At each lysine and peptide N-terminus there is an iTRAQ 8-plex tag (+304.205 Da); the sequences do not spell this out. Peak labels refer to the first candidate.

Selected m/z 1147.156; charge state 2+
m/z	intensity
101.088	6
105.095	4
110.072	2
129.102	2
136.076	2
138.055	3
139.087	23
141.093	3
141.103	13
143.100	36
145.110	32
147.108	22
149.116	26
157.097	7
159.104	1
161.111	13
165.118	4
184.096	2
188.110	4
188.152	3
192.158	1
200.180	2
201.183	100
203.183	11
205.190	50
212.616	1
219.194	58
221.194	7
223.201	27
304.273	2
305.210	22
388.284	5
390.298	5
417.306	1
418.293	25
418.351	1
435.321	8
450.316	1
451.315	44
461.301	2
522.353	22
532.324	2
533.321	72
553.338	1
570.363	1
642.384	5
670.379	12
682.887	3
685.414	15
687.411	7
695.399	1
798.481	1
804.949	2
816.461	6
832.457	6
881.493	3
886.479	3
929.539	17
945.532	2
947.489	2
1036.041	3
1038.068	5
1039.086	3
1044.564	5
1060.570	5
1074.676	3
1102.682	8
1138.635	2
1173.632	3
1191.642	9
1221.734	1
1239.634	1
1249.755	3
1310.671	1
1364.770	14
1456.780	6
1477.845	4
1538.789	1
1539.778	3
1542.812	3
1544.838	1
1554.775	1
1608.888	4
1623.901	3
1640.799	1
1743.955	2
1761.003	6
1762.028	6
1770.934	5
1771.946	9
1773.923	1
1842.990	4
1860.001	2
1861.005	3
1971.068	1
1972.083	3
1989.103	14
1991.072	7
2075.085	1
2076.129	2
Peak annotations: y1 at 451.315 | y2 at 522.353 | y3 at 685.414 | y4 at 816.461 | y5 at 929.539 | y6 at 1044.564 | y7 at 1191.642 | y9 at 1761.003 | b1 at 418.293 | b2 at 533.321 | b3 at 670.379 | b4 at 1102.682 | b5 at 1249.755 | b6 at 1364.770 | b6 2+ at 682.887 | b7 at 1477.845 | b8 at 1608.888 | b8 2+ at 804.949 | b9 at 1771.946 | b9 2+ at 886.479 | b10 at 1842.990 | y7-H2O at 1173.632 | y9-NH3 at 1743.955 | a1 at 390.298 | a3 at 642.384 | a4 at 1074.676 | p-NH3 2+ at 1138.635 | int KFD at 695.399 | int DHKF at 832.457 | imm. H at 110.072 | imm. Y at 136.076 | intact tag at 305.210
Interpretation: LDHKFDLMYAK
Estimated confidence: confident, 99%
Modifications: only the fixed ones
Chemical formula: C85[13C]21H169N24[15N]3O26S
Intensity explained: 37%
Bonds covered: 10 of 10
Stretches of unproven order: none

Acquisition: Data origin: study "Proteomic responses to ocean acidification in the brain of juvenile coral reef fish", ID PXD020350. Source species: Acanthochromis polyacanthus. Digestion of the proteins employed trypsin. Instrument = Q Exactive HF.